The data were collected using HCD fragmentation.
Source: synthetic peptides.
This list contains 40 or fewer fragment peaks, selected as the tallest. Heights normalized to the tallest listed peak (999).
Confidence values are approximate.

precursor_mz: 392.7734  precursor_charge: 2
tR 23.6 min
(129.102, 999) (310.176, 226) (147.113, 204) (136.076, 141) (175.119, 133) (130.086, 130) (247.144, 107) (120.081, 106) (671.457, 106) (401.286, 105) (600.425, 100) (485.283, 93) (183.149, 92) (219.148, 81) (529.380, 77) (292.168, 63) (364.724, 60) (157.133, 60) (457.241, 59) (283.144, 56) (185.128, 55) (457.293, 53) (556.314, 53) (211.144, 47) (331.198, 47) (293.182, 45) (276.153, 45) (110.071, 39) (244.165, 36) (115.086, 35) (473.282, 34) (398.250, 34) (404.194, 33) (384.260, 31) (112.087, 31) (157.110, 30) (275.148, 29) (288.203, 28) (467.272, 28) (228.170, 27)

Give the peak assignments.
175.12	y1
288.20	y2
401.29	y3
529.38	y4
600.43	y5
671.46	y6
185.13	b2
384.26	b4
157.11	y1-H2O
157.13	a2
228.17	a3
112.09	imm(R-NH3)

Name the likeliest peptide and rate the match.
- IAAKLLR (very high, 99%)

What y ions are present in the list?
y1, y2, y3, y4, y5 and y6.

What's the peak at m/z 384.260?
Ion b4 is the peak at m/z 384.260: the first 4 residues (IAAK), charge 1+.

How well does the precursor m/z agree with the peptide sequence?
-1.0 ppm, based on a calculated m/z of 392.7738.